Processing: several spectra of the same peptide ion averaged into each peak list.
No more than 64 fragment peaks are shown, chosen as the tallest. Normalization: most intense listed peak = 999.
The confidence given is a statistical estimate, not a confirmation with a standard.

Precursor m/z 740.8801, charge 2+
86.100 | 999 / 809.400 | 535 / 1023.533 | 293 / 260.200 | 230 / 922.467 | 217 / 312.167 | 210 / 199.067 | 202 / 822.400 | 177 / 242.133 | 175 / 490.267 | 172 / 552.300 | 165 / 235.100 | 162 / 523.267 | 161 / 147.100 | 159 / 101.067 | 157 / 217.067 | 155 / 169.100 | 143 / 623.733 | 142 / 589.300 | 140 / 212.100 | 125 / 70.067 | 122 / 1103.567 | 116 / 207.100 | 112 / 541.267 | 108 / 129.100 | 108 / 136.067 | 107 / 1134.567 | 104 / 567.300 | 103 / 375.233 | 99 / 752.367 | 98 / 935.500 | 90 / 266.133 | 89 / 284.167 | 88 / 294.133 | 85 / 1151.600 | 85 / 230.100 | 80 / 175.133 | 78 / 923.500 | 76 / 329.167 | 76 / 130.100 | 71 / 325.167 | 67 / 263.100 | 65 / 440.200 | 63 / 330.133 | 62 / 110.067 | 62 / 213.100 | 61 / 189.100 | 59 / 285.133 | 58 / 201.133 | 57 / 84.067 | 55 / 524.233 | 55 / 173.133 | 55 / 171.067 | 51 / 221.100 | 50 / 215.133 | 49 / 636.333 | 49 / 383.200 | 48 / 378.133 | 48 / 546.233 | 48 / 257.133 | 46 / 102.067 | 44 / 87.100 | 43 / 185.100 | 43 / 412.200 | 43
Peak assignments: 260.20 [y2] | 375.23 [y3] | 490.27 [y4] | 589.30 [y5] | 752.37 [y6] | 809.40 [y7] | 922.47 [y8] | 1023.53 [y9] | 1151.60 [y10] | 129.10 [y1-H2O] | 1134.57 [y10-NH3] | 567.30 [y10-H2O²⁺] | 199.07 [b2-H2O] | 312.17 [b3-H2O] | 440.20 [b4-H2O] | 541.27 [b5-H2O] | 330.13 [internal VDD]
Possible peptides:
1. ESIQTLGYVDDLK 99%
Modifications: none
Chemical formula: C65H105N15O24
Matched intensity: 36%
Order not shown by the fragments: E1-I3, L12-K13

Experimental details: Material from Rattus norvegicus was analysed. The data were collected using CID fragmentation.